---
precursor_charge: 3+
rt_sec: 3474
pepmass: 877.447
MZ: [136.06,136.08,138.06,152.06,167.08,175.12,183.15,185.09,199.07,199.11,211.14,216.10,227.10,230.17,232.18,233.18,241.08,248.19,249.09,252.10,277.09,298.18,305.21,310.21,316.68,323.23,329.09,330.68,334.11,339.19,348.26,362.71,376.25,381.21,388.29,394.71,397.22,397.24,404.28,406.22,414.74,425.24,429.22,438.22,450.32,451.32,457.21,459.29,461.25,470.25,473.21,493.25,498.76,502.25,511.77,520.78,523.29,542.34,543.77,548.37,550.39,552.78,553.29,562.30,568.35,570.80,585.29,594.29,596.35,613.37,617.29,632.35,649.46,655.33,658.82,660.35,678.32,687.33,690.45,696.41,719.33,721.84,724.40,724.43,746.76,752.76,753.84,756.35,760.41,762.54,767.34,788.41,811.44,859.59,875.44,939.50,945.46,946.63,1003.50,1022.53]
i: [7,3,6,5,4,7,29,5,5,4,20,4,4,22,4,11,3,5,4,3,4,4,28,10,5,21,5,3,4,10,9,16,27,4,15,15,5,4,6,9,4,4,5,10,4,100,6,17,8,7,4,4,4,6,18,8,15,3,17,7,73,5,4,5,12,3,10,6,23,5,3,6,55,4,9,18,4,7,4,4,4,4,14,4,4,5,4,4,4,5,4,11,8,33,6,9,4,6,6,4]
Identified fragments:
  167.08 internal SP-H2O
  183.15 internal PI-CO
  185.09 internal SP
  211.14 internal PI
  216.10 internal QS
  249.09 internal TM[+15.9949]
  277.09 internal M[+15.9949]E
  298.18 internal SPI
  305.21 cleaved tag
  310.21 internal PIV
  330.68 b3^2
  334.11 internal M[+15.9949]EG
  348.26 a1
  376.25 b1
  394.71 b4^2
  397.24 internal SPIV
  429.22 b5-H2O^2
  438.22 b5^2
  451.32 y1
  459.29 b2-CH4SO
  493.25 b6-H2O^2
  502.25 b6^2
  523.29 b2
  543.77 b7-H2O^2
  550.39 y2
  552.78 b7^2
  596.35 b3-CH4SO
  617.29 b8-H2O^2
  632.35 a3
  649.46 y3
  660.35 b3
  719.33 b10^2
  724.40 b4-CH4SO
  760.41 a4
  762.54 y4
  788.41 b4
  811.44 b5-CH4SO
  859.59 y5
  875.44 b5
  939.50 b6-CH4SO
  946.63 y6
  1003.50 b6
Top hit: [+304.2071]-AM[+15.9949]HQSQTM[+15.9949]EGC[+57.0215]SSPIVVK[+304.2071]
Match confidence: confident
Theoretical neutral mass: 2629.3159 Da
Bond coverage: 14 of 17
Order not fixed by the main ion series: M8-G10, C11-S12

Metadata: Taxonomy: Mus musculus. Conditions of this sample: run type: fraction series; material: leukemia cells from xenograft; health: CRLF2-rearranged Ph-like B-cell acute lymphoblastic leukemia; treatment: ruxolitinib in vivo; extract: TiO2 phosphopeptide enrichment; mixed channels: ruxolitinib 0, 3, 7, 28, 56 days in two xenograft models; fraction: 19. Digested with trypsin. Instrument and fragmentation method: Q Exactive HF, HCD.